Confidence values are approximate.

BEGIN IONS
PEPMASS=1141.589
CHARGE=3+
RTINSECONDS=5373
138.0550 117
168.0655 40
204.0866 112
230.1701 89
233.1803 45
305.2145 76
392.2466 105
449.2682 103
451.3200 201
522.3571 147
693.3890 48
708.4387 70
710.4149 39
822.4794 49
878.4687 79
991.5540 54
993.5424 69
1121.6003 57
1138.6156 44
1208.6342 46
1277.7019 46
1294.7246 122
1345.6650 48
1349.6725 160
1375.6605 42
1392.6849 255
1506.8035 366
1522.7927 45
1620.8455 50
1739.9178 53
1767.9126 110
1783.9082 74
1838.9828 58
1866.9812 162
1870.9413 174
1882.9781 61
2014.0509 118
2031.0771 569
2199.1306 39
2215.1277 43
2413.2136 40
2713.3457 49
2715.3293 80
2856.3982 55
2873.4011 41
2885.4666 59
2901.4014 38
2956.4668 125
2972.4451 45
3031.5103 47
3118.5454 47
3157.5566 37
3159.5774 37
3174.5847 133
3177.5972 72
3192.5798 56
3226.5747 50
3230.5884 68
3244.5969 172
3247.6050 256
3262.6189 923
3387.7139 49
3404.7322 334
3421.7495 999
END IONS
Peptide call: unidentified

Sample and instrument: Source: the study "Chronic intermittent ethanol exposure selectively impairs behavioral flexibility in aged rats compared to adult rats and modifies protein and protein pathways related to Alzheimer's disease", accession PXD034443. The sample was sourced from Rattus norvegicus. Recorded for this sample: material: hippocampus; time: aged (70 weeks old at start); tmt mix: ethanol gavage and water gavage rats; fraction: 22. Proteins were digested with trypsin. Acquisition was done on Q Exactive HF.